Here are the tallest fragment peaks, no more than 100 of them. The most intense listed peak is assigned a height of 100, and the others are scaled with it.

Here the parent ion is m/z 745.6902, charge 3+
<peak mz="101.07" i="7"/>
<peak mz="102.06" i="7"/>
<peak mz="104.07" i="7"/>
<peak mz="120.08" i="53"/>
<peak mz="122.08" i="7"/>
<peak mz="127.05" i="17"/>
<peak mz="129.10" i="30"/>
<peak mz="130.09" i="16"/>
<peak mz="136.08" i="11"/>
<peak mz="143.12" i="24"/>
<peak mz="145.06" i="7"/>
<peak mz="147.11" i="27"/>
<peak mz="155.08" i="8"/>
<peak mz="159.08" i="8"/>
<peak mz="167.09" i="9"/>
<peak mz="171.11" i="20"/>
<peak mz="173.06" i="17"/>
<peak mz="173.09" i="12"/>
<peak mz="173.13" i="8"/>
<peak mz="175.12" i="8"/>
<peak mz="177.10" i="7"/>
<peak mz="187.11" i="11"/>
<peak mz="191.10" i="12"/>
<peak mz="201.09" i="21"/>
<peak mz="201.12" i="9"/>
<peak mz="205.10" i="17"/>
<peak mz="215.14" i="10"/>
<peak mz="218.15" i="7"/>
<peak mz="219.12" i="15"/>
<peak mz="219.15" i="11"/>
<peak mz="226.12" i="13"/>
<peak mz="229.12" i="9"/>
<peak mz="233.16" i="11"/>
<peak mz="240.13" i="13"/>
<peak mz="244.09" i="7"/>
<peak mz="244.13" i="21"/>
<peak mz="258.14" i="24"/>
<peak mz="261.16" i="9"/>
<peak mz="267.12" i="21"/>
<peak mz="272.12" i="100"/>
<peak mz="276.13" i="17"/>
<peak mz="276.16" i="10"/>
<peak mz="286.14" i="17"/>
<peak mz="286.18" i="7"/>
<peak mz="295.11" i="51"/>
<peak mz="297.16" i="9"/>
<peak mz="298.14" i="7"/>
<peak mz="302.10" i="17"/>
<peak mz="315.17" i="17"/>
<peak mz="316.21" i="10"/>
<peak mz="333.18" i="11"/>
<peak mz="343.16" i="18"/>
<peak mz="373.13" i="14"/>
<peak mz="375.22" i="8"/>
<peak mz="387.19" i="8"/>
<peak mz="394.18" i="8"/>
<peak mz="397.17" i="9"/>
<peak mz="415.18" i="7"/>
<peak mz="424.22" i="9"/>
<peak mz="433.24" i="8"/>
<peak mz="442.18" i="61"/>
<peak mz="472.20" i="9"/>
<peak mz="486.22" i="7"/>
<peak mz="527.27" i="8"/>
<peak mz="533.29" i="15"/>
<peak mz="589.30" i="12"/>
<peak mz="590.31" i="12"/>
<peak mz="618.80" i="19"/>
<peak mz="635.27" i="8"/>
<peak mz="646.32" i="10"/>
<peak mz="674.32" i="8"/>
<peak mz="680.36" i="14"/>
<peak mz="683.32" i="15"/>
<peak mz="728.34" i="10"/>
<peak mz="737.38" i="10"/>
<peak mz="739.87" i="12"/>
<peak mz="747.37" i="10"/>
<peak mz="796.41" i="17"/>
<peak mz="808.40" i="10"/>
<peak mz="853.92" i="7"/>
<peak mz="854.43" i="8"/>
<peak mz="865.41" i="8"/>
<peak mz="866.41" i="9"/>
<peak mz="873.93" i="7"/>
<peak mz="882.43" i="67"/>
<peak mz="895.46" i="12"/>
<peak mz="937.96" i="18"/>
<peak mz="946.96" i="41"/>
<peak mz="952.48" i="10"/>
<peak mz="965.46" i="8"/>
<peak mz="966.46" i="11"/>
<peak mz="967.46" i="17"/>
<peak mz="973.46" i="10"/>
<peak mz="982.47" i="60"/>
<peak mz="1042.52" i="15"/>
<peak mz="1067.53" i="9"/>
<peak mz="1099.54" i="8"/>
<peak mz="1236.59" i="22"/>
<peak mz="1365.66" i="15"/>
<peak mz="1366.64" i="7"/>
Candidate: GDVAEGDLIEH(cam)FSQFGTVEK (confidence 65%) / GDVAEGDLIEHFSQFGTVE(cam)K (confidence 5%)
Same sequence; the site is what is uncertain.
Marked peaks under the best match:
272.12,b3
882.43,y15^2+
982.47,y17^2+
120.08,F immonium
946.96,y16^2+
129.10,y1-18
147.11,y1
258.14,y2-18
143.12,int. VA-28
1236.59,y10
201.09,int. AE
244.13,a3
171.11,int. VA
618.80,y10^2+
937.96,y16-18^2+
343.16,b4
276.13,int. QF
173.06,b2
286.14,int. DVA
315.17,a4
302.10,int. EGD
796.41,y13^2+
205.10,int. FG
130.09,y1-17
1365.66,y11
1042.52,y9
533.29,y5
683.32,y11^2+
373.13,int. AEGD
680.36,y6
173.09,int. AE-28
895.46,y8
739.87,y12^2+
276.16,y2
973.46,y17-18^2+
201.12,int. TV
472.20,b5
229.12,int. DL
375.22,y3
173.13,int. TV-28
854.43,y14^2+ isotope
387.19,int. GTVE
674.32,y11-18^2+
159.08,int. GT
873.93,y15-17^2+
177.10,int. FG-28
101.07,Q immonium
415.18,int. DVAE
102.06,E immonium
145.06,a2
853.92,y14^2+

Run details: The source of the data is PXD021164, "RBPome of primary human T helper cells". The biological material was derived from Homo sapiens. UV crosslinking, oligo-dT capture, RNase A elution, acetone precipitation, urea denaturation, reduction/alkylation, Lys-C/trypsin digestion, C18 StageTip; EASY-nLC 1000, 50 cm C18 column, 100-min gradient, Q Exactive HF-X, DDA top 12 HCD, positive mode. Sample conditions: material: CD4+ T helper cells (TH0 culture); treatment: UV crosslinking; extract: oligo-dT RNA interactome capture eluate, RNase treated. The proteins had been digested by trypsin. Method used for fragmentation: HCD.